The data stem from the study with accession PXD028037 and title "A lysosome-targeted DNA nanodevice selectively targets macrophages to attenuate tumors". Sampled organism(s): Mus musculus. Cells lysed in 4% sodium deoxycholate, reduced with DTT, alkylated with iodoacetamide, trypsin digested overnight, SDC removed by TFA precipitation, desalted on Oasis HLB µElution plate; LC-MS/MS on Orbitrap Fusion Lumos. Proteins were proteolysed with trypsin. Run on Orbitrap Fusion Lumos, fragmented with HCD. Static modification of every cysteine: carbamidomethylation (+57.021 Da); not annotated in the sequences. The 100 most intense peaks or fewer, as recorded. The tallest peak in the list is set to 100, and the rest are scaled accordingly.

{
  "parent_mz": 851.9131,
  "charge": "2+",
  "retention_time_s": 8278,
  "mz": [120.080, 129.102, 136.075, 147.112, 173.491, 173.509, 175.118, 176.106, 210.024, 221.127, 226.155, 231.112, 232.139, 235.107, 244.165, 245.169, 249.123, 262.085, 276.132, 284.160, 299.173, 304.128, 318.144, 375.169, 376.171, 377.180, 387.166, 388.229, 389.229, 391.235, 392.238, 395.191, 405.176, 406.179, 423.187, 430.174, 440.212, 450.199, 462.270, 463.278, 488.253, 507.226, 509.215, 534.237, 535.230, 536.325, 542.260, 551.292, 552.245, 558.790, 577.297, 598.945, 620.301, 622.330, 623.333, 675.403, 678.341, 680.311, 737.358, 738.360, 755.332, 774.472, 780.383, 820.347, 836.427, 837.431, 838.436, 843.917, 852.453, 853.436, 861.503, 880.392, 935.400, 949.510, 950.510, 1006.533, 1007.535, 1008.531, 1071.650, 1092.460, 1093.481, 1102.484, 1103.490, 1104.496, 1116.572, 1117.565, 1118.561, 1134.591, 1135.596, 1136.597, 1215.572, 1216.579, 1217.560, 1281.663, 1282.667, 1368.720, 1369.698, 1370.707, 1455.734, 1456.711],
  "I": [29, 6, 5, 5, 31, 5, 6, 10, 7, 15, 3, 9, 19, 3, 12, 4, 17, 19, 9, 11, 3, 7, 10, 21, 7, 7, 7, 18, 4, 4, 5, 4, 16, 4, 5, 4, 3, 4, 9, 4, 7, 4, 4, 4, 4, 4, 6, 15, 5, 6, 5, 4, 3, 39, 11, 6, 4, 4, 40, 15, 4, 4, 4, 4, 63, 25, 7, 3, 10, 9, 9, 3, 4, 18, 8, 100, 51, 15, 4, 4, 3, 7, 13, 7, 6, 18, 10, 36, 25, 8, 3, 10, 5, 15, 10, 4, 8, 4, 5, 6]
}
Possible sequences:
* TCLLICYTTN(deam)AFPK (0.90)
PTMs: deamidation on N10 | Elemental formula: C76H119N17O23S2 | Calculated monoisotopic mass: 1701.8106 Da | Error: +0.6 ppm | Intensity explained: 14% | Protein match: Rho-related GTP-binding protein RhoG (Rhog, P84096) | Position in protein: 17-30 | Taxon: Mus musculus
Matched peaks: 147.112 y1, 244.165 y2, 391.235 y3, 462.270 y4, 577.297 y5, 678.341 y6, 1102.484 y9, 1215.572 y10, 262.085 b2, 375.169 b3, 488.253 b4, 129.102 y1-H2O, 226.155 y2-H2O, 120.080 imm F, 136.075 imm Y, 245.169 y2 isotope, 376.171 b3 isotope, 463.278 y4 isotope